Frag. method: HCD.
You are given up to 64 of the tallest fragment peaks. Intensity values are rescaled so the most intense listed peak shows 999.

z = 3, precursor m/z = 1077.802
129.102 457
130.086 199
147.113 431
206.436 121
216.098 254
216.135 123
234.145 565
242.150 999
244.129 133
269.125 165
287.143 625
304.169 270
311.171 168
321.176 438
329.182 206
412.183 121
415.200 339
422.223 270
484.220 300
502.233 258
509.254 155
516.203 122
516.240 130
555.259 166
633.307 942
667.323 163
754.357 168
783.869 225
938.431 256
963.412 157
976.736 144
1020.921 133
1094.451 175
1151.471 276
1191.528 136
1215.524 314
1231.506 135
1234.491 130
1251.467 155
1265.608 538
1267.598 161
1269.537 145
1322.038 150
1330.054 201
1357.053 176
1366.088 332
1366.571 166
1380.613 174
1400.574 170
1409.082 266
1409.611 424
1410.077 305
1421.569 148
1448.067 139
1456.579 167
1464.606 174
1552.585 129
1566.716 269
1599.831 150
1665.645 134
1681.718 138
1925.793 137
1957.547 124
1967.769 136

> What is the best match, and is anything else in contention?
[Acetyl]-MIQSANDKNFDDEDSVDGNRPSSASSTSSK
Conf.: almost certain, 99%

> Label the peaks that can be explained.
y1: 147.113
y2: 234.145
y3: 321.176
y4: 422.223
y5: 509.254
y7: 667.323
y8: 754.357
y10: 938.431
y13: 1265.608
y13++: 633.307
y14: 1380.613
y16: 1566.716
y16++: 783.869
y19++: 963.412
y20++: 1020.921
y21++: 1094.451
y22++: 1151.471
y23++: 1215.524
y25++: 1330.054
y27++: 1409.082
b2: 287.143
b3: 415.200
b4: 502.233
b10: 1191.528
b14: 1665.645
y1-H2O: 129.102
y1-NH3: 130.086
y2-H2O: 216.135
y26-NH3++: 1357.053
y27-NH3++: 1400.574
y28-NH3++: 1464.606
b4-H2O: 484.220
b5-H2O: 555.259
internal QS: 216.098
internal IQ: 242.150
internal DK: 244.129
internal IQS-H2O: 311.171
internal IQS: 329.182

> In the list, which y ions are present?
y1, y2, y3, y4, y5, y7, y8, y10, y13, y14, y16, y19, y20, y21, y22, y23, y25 and y27.

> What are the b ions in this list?
b2, b3, b4, b10 and b14.

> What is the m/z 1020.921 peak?
m/z 1020.921 = y20++; the last 20 residues (DDEDSVDGNRPSSASSTSSK), charge 2+.

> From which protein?
CLIP-associating protein 1 (CLASP1, Q7Z460), residues 232 to 261.